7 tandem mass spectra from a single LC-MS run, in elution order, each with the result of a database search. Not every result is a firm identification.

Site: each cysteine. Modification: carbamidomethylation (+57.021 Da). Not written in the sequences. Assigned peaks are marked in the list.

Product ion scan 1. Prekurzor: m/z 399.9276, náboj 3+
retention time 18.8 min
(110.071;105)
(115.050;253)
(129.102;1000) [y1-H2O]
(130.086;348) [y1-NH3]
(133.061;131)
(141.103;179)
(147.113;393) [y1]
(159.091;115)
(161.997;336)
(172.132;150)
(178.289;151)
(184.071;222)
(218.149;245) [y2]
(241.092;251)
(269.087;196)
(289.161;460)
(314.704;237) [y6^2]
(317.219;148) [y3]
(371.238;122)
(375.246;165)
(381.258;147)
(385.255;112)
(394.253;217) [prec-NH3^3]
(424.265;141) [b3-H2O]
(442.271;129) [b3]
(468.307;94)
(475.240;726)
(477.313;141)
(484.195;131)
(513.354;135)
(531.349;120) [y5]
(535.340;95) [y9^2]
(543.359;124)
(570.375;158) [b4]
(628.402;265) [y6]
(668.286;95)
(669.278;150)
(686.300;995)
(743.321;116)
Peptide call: KAK(+114.04)KPTLVAK
Certainty: 75%
Other possibilities: KAKK(+114.04)PTLVAK, probability 20%
The peaks do not settle the modification site.
Measured neutral mass: 1196.761 Da

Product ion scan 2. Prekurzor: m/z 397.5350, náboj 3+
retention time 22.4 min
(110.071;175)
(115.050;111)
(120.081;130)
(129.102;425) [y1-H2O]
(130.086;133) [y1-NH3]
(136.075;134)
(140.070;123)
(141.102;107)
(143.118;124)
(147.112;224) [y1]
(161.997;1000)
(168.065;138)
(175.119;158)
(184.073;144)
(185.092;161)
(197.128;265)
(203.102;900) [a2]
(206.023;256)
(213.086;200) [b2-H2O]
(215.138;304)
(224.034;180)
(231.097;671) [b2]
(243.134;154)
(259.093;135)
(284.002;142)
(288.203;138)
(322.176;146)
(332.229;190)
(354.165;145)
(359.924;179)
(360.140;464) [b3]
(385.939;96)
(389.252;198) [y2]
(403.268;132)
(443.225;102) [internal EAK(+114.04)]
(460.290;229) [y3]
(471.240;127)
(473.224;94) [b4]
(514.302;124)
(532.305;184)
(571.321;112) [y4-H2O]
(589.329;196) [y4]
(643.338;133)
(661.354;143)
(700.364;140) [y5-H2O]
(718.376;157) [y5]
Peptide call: TEELEEAK(+114.04)K
Certainty: 99%
Other possibilities: nothing close
Chemical formula: C49H83N13O21; Bonds covered: 7 of 8; Measured neutral mass: 1189.583 Da

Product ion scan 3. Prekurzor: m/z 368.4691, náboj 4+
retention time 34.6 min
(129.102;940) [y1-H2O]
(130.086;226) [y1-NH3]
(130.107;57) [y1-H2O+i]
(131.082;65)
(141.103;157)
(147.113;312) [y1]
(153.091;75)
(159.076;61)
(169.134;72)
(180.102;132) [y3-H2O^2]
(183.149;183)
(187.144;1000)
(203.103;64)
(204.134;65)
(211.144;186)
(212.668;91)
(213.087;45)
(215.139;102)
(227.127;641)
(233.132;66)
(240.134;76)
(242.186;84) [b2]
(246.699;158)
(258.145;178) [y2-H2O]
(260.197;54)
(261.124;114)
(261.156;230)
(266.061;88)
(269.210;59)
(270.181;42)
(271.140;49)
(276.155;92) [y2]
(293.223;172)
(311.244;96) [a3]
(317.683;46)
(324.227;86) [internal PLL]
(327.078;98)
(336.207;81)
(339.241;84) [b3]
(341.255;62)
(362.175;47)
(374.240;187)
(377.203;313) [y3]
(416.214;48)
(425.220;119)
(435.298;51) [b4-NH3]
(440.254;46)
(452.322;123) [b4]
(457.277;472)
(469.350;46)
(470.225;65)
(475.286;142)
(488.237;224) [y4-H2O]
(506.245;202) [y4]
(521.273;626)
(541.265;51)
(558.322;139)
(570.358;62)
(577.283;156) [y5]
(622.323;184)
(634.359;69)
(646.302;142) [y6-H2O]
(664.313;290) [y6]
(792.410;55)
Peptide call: IKPLLK(+114.04)SAETEK
Certainty: 85%
Other possibilities: IK(+114.04)PLLKSAETEK, probability 10%
The peaks do not settle the modification site.
Chemical formula: C65H115N17O21; Bonds covered: 9 of 11; Measured neutral mass: 1469.847 Da
Probable second peptide in the scan: TIM(+15.99)IGGK (2+, m/z 368.21): y2 204.134, b2 215.139, y3 261.156, b3 362.175, y4 374.240, y5 521.273, y6 634.359

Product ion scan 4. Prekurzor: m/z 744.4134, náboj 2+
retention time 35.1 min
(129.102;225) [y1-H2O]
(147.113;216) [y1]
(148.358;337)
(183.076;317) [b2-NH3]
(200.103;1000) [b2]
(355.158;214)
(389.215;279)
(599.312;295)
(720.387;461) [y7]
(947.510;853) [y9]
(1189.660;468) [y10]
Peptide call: AQVK(+114.04)NLSSTANLK
Certainty: 90%
Other possibilities: nothing close
Chemical formula: C62H110N20O22; Bonds covered: 5 of 12; Measured neutral mass: 1486.812 Da

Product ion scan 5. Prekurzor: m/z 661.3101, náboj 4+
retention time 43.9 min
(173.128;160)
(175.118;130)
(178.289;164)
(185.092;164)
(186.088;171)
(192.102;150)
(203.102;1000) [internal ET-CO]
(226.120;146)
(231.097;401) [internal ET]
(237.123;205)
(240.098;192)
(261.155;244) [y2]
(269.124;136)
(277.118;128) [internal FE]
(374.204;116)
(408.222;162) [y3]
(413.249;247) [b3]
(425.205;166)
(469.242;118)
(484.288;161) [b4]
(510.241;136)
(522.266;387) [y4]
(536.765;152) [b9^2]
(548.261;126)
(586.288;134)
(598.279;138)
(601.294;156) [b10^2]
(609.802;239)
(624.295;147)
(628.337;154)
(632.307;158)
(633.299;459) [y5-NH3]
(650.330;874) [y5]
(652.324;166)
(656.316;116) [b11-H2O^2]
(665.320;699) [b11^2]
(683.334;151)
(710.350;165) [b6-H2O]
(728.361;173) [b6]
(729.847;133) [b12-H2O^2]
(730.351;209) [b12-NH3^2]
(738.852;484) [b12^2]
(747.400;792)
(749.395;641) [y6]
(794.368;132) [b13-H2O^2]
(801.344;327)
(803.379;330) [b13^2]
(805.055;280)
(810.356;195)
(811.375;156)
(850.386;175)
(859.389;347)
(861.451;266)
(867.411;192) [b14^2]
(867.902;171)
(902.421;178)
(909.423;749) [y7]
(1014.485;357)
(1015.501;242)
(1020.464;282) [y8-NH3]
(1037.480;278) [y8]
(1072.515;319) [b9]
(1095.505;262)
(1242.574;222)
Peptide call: LGK(+114.04)ADETKDEQFEQCVQNFNK
Certainty: 98%
Other possibilities: nothing close
Chemical formula: C111H172N32O41S; Bonds covered: 14 of 20; Measured neutral mass: 2641.211 Da

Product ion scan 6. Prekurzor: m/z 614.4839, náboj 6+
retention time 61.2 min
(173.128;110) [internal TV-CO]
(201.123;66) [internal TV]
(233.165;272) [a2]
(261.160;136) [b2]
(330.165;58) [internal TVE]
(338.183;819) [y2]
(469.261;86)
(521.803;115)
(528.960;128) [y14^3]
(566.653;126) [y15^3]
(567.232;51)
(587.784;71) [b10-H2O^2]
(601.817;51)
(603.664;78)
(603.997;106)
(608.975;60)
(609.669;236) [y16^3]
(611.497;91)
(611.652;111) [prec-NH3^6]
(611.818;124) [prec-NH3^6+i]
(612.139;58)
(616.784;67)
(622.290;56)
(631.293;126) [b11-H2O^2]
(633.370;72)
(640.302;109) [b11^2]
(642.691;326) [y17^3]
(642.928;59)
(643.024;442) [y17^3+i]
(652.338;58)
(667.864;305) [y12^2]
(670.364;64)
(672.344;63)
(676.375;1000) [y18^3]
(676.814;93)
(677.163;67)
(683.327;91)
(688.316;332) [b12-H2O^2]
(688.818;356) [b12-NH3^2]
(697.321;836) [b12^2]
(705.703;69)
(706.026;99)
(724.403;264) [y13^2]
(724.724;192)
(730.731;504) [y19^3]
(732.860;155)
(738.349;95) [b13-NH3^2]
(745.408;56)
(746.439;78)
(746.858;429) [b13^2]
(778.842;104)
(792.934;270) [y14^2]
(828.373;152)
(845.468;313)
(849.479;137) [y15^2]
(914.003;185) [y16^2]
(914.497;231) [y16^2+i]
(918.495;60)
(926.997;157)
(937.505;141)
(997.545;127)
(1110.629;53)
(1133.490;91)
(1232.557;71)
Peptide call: FIFKESHDSTSNVYTVELHIGKVVLGDRGDYR
Certainty: 90%
Other possibilities: nothing close
Chemical formula: C165H253N45O51; Bonds covered: 12 of 31; Measured neutral mass: 3680.860 Da

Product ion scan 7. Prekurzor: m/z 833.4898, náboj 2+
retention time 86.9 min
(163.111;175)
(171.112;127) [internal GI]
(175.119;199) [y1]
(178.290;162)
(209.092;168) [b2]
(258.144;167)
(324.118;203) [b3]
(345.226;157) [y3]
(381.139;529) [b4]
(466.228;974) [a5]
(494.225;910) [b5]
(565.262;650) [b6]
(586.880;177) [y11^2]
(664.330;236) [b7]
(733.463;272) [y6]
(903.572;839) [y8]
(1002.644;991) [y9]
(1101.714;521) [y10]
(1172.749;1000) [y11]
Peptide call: (-17.03)-QPDGIAVVGIFLKIGR
Certainty: 99%
Other possibilities: nothing close
Chemical formula: C78H128N20O20; Bonds covered: 10 of 15; Measured neutral mass: 1664.965 Da

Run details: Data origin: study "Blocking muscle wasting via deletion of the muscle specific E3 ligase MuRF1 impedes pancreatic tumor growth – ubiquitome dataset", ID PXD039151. In terms of species, the sample is from Mus musculus. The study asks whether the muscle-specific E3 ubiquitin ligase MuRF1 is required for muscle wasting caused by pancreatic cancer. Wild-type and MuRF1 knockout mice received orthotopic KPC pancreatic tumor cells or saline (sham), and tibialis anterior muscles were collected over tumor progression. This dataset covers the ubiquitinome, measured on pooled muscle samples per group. Recorded for this sample: material: tibialis anterior muscle (pooled); extract: diGly (K-ε-GG) ubiquitin remnant peptide enrichment. Protease used: trypsin. Acquisition details: instrument Orbitrap Fusion Lumos, fragmentation HCD.